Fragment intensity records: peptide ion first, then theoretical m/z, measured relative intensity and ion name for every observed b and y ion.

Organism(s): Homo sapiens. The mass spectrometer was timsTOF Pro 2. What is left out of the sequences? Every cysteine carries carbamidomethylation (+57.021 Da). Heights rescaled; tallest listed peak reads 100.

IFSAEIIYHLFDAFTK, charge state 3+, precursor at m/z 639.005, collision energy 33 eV
395.229 | 100 y(3)
728.361 | 98 y(6)
248.160 | 79 y(2)
684.372 | 79 y(11)²⁺
784.411 | 73 y(13)²⁺
489.756 | 64 y(8)²⁺
901.462 | 60 y(15)²⁺
827.927 | 55 y(14)²⁺
466.266 | 50 y(4)
661.356 | 46 b(6)
548.271 | 43 b(5)
978.504 | 36 y(8)
1141.568 | 34 y(9)
748.893 | 32 y(12)²⁺
774.440 | 30 b(7)
1254.652 | 28 y(10)
1074.562 | 24 b(9)
841.445 | 12 y(7)

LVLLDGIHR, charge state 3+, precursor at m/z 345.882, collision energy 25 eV
597.310 | 100 y(5)
710.394 | 94 y(6)
412.243 | 56 y(7)²⁺
312.178 | 36 y(2)
482.283 | 35 y(4)
823.478 | 31 y(7)

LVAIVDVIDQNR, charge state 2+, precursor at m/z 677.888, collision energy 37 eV
958.495 | 100 y(8)
859.427 | 86 y(7)
1142.616 | 33 y(10)
744.400 | 28 y(6)
397.281 | 26 b(4)
645.331 | 23 y(5)
1071.579 | 22 y(9)
611.376 | 21 b(6)
417.220 | 18 y(3)
532.247 | 8 y(4)
213.160 | 7 b(2)
710.445 | 6 b(7)
284.197 | 4 b(3)
496.349 | 3 b(5)
289.162 | 2 y(2)
938.556 | 2 b(9)
1241.685 | 2 y(11)
823.529 | 1 b(8)

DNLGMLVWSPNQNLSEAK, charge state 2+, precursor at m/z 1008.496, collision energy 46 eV
1016.487 | 100 b(9)
644.307 | 80 b(6)
1000.506 | 78 y(9)
400.183 | 54 b(4)
434.225 | 54 y(4)
661.352 | 53 y(6)
1273.617 | 53 y(11)
1087.538 | 47 y(10)
531.223 | 44 b(5)
743.376 | 43 b(7)
1355.641 | 43 b(12)
547.309 | 38 y(5)
1372.686 | 14 y(12)
929.455 | 8 b(8)
1113.540 | 8 b(10)

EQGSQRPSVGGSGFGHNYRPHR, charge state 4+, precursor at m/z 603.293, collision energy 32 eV
620.808 | 100 y(10)²⁺
862.922 | 62 y(16)²⁺
692.835 | 47 y(12)²⁺
814.395 | 41 y(15)²⁺
409.231 | 38 y(3)
721.345 | 33 y(13)²⁺
870.406 | 24 b(8)
518.763 | 21 y(8)²⁺
979.497 | 12 y(7)
258.108 | 9 b(2)

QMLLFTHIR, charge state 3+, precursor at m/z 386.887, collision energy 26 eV
673.378 | 100 y(5)
526.310 | 90 y(4)
786.462 | 66 y(6)
263.658 | 63 y(4)²⁺
450.277 | 46 y(7)²⁺
288.203 | 46 y(2)
425.262 | 42 y(3)
899.546 | 19 y(7)

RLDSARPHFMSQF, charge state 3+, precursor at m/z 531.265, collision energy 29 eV
713.854 | 100 b(12)²⁺
606.309 | 64 b(10)²⁺
540.789 | 52 b(9)²⁺
467.254 | 38 b(8)²⁺
398.725 | 34 b(7)²⁺
385.219 | 32 b(3)
649.825 | 26 b(11)²⁺